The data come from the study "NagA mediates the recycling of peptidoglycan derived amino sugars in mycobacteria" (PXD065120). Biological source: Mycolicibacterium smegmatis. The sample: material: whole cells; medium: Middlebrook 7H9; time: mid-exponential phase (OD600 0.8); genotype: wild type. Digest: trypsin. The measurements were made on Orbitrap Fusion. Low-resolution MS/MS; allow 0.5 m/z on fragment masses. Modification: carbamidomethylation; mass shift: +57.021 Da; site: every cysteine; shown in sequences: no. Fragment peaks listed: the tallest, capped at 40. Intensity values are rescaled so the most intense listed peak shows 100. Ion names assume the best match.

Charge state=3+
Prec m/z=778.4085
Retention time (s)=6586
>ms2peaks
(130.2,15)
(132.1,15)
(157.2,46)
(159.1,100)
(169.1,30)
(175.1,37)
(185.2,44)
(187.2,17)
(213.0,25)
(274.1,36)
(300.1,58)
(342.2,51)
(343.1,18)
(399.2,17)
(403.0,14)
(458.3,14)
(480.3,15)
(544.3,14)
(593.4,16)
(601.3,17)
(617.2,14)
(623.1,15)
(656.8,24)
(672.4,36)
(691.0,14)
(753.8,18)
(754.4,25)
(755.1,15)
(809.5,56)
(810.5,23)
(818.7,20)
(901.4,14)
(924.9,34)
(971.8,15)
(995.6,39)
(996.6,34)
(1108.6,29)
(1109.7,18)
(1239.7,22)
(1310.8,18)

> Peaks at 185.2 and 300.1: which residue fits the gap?
Gap of 114.9 observed, consistent with residue mass 115.0 for aspartate (D).

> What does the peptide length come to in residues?
20 amino acid residues.

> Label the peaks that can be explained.
157.2 -> a2 | 159.1 -> imm. W | 175.1 -> y1 | 185.2 -> b2 | 300.1 -> b3 | 458.3 -> a4 | 601.3 -> y5 | 672.4 -> y6 | 753.8 -> y13^2+ or b13-18^2+ | 755.1 -> y19^3+ | 809.5 -> y7 | 810.5 -> y7 isotope | 818.7 -> y14^2+ | 924.9 -> y16^2+ | 995.6 -> y8 | 1108.6 -> y9 | 1109.7 -> y9 isotope | 1239.7 -> y10 | 1310.8 -> y11

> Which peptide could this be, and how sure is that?
ALDWPDEPVAMLWHAVTLLR - 0.99